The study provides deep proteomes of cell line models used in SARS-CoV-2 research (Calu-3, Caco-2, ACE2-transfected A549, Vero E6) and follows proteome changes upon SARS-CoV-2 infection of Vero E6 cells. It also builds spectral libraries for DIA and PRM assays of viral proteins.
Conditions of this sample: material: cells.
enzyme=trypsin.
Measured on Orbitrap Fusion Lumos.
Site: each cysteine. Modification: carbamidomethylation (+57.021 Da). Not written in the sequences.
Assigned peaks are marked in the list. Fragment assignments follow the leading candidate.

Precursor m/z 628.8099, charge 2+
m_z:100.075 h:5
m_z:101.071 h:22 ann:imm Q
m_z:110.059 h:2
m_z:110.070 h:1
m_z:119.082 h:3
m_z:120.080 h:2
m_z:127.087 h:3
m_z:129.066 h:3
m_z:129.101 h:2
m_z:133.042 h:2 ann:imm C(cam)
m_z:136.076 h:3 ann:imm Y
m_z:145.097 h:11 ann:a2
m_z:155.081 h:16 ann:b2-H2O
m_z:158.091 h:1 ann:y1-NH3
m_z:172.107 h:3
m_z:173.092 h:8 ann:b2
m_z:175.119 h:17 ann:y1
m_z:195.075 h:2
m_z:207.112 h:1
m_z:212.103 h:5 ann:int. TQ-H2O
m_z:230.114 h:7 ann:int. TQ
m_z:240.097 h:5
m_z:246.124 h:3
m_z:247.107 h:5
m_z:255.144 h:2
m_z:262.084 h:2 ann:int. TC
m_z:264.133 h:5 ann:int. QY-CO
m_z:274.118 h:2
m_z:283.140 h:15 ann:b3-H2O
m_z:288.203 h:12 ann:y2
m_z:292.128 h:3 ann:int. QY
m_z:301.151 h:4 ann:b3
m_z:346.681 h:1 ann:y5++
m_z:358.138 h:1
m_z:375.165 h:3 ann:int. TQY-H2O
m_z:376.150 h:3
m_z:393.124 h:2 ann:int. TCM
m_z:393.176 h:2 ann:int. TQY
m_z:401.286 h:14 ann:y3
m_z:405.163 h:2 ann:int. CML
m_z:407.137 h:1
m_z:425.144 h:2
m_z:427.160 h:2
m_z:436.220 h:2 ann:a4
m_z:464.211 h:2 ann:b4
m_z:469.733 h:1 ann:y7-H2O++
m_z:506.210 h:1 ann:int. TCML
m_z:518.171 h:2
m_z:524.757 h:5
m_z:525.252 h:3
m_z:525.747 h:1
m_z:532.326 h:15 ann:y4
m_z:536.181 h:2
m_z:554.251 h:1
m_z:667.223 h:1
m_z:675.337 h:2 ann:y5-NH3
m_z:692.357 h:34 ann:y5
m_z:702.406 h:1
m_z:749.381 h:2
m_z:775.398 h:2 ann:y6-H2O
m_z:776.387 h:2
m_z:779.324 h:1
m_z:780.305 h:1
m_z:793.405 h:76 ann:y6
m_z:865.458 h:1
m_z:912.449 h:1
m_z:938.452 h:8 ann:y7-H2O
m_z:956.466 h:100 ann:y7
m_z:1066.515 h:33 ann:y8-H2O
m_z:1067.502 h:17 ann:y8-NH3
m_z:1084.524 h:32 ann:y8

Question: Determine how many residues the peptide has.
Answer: Peptide length = 10 residues.

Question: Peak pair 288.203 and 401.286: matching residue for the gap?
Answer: Taking the difference yields 113.083, in agreement with leucine or isoleucine (L/I), residue mass 113.084.

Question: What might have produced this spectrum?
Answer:
  ATQYTCMLLR [99%]

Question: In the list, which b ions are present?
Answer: b2, b3 and b4.

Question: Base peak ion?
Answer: The m/z 956.466 peak is y7, meaning the last 7 residues (YTCMLLR), charge 1+.

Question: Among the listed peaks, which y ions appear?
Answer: y1, y2, y3, y4, y5, y6, y7 and y8.